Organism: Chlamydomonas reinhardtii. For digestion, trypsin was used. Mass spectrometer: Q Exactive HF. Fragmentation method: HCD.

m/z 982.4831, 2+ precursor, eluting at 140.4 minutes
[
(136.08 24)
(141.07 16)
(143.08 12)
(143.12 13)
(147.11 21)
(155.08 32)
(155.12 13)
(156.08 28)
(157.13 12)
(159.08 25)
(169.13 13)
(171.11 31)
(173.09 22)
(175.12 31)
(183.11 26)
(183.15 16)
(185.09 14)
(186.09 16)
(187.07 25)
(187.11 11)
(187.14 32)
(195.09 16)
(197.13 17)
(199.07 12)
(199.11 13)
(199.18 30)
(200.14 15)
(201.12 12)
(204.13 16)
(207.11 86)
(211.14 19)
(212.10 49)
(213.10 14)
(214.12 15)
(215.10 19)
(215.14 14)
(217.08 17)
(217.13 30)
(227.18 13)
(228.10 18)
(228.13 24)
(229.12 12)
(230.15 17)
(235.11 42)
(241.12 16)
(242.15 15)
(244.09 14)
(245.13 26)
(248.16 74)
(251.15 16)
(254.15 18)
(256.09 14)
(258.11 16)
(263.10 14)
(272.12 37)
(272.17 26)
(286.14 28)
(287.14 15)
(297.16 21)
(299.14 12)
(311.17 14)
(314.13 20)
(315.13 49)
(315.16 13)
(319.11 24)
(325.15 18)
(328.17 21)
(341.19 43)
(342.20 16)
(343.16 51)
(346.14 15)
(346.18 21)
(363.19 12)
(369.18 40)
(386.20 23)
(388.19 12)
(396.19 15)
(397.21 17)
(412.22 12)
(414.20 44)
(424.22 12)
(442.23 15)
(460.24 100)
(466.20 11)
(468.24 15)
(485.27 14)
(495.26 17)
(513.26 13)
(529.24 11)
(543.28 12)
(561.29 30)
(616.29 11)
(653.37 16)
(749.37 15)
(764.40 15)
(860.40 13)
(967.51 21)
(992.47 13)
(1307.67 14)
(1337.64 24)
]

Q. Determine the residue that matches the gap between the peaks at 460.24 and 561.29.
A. The gap equals 101.05 and corresponds to threonine (T), which has a residue mass of 101.05.

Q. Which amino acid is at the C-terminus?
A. Residue: lysine (K).

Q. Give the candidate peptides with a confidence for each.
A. AGVDAVNPFTSC(+57.02)ALTPDTK - 0.99

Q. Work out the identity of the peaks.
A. 460.24 -> y4, 248.16 -> y2, 343.16 -> b4, 414.20 -> b5, 272.12 -> GVD internal, 561.29 -> y5, 286.14 -> VDA internal, 319.11 -> SC(+57.02)A internal, 228.13 -> b3, 1337.64 -> y12, 386.20 -> a5, 328.17 -> PFT-H2O internal, 346.18 -> PFT internal, 147.11 -> y1, 314.13 -> TPD internal, 325.15 -> b4-H2O, 230.15 -> y2-H2O, 495.26 -> b6-H2O, 442.23 -> y4-H2O, 200.14 -> a3, 396.19 -> b5-H2O, 485.27 -> a6, 311.17 -> VNP internal, 992.47 -> y9, 315.16 -> a4, 860.40 -> y16-NH3++, 513.26 -> b6, 543.28 -> y5-H2O, 363.19 -> y3

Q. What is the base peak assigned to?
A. m/z 460.24 = y4; the last 4 residues (PDTK), charge 1+.